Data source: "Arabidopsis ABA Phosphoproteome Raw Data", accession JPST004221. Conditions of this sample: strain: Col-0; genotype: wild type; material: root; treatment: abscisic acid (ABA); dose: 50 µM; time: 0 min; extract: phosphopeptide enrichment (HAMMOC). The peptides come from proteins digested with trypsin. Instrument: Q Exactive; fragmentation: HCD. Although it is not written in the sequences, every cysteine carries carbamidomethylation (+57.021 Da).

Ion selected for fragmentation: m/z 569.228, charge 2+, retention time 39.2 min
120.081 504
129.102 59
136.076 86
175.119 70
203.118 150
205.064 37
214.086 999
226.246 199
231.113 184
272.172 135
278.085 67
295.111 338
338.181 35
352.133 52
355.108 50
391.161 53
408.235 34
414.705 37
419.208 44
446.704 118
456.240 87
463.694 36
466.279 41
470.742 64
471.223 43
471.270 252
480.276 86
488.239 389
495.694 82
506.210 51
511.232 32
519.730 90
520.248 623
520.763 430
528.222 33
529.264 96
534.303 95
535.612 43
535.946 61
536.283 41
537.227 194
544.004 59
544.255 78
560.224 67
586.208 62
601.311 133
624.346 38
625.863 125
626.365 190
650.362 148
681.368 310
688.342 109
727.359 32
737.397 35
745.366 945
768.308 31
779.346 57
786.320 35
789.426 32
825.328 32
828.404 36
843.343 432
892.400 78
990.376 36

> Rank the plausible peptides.
FM[+15.9949]GSLS[+79.9663]M[+15.9949]PR
Match probability: 99%

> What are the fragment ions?
175.119: y(1) | 272.172: y(2) | 419.208: y(3) | 586.208: y(4) | 786.320: y(6) | 843.343: y(7) | 990.376: y(8) | 495.694: y(8)^2+ | 295.111: b(2) | 352.133: b(3) | 601.311: y(5)-98 | 688.342: y(6)-98 | 745.366: y(7)-98 | 779.346: y(7)-64 | 825.328: y(7)-18 | 892.400: y(8)-98 | 446.704: y(8)-98^2+ | 463.694: y(8)-64^2+ | 231.113: b(2)-64 | 768.308: b(7)-98 | 537.227: precursor-64^2+ | 560.224: precursor-18^2+ | 205.064: int(M[+15.9949]G) | 120.081: F immonium

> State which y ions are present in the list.
y1, y2, y3, y4, y6, y7 and y8.